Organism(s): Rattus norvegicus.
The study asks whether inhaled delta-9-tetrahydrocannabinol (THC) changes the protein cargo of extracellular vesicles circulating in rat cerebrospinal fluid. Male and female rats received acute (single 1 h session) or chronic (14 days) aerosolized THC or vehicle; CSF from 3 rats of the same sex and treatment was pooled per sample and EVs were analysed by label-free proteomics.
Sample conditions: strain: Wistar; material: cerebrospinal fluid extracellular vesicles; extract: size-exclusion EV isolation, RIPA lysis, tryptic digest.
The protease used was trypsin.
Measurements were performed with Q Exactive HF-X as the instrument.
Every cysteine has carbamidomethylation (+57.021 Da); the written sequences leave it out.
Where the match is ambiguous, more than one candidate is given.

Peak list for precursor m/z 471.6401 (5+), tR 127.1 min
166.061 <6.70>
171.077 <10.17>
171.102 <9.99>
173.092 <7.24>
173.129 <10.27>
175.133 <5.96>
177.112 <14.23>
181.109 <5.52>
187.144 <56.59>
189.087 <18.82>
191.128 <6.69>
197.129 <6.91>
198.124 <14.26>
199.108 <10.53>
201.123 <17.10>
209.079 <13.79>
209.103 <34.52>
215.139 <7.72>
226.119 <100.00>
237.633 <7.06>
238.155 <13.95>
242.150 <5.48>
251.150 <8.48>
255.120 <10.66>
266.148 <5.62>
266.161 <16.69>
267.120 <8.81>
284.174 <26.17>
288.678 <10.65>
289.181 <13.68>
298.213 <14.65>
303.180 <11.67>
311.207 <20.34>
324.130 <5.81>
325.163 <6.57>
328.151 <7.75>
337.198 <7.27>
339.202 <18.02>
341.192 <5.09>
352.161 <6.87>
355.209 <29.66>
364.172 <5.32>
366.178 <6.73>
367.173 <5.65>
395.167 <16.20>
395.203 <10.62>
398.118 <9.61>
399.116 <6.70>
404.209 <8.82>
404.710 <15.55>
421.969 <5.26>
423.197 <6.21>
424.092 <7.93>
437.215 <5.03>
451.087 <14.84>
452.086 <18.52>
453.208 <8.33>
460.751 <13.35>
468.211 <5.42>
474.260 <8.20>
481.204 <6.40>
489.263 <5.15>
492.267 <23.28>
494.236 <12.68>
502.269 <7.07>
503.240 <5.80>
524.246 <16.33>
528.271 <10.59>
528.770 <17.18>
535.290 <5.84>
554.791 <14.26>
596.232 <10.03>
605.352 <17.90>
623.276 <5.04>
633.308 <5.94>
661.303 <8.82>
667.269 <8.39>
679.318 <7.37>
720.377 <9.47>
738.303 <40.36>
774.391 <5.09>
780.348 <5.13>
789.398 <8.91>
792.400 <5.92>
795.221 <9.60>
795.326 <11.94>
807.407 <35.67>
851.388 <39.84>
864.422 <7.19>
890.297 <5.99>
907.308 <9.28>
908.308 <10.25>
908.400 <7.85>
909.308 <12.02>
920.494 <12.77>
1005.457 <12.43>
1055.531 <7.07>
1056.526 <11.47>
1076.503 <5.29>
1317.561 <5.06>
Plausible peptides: unidentified